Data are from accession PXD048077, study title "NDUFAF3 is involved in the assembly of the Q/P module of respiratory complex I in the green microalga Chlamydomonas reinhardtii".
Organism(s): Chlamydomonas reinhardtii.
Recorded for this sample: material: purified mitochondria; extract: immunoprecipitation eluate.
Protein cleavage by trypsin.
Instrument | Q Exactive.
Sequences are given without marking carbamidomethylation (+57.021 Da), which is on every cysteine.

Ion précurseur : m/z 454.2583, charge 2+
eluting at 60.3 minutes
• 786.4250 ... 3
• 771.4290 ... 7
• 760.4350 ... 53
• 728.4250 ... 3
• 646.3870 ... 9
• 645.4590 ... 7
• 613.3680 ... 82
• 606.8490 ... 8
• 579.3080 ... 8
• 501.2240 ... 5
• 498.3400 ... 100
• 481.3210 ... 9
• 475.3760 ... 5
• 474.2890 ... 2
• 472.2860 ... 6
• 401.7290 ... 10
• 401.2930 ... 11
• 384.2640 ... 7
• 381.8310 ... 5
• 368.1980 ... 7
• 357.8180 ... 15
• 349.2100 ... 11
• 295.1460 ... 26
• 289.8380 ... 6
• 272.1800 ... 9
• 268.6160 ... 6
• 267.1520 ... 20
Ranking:
* FFDPLLR - 0.99
Modified residues: none
Chemical formula: C45H66N10O10
Calculated mass: 906.4963 Da
Precursor mass error: +6.3 ppm
Bond coverage: 4 of 6
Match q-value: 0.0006
Interpreted peaks:
267.15,a2
295.15,b2
384.26,y3-17
401.29,y3
481.32,y4-17
498.34,y4
613.37,y5
760.44,y6